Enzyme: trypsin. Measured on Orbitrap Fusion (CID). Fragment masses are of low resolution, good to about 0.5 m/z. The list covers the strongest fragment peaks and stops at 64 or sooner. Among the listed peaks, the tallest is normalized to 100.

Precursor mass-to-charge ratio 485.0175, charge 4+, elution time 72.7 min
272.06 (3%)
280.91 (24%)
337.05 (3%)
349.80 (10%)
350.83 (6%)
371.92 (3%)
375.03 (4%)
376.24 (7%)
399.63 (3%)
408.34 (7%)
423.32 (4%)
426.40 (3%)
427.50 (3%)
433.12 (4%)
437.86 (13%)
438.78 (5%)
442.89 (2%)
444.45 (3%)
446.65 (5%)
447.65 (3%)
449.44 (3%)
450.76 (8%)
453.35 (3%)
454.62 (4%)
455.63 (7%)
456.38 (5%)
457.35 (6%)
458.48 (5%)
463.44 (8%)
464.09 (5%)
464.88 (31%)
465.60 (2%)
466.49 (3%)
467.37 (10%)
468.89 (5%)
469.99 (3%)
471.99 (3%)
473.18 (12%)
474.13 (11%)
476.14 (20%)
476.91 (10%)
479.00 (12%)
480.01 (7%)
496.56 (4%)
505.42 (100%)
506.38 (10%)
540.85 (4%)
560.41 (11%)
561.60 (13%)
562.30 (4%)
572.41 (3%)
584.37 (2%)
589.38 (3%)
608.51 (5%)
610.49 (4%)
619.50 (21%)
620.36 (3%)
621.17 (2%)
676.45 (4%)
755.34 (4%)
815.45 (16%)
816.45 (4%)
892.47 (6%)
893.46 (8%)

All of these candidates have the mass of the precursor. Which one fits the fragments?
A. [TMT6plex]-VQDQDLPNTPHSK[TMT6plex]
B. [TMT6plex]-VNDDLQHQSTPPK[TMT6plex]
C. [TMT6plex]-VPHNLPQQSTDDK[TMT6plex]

A fits best.

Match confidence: 0.98
Ions assigned:
376.24 → y1
457.35 → b2
463.44 → y2
464.88 → b6++
505.42 → y7++
561.60 → b8-H2O++ or y8++
572.41 → b3
619.50 → y9++
815.45 → b5
816.45 → b5 13C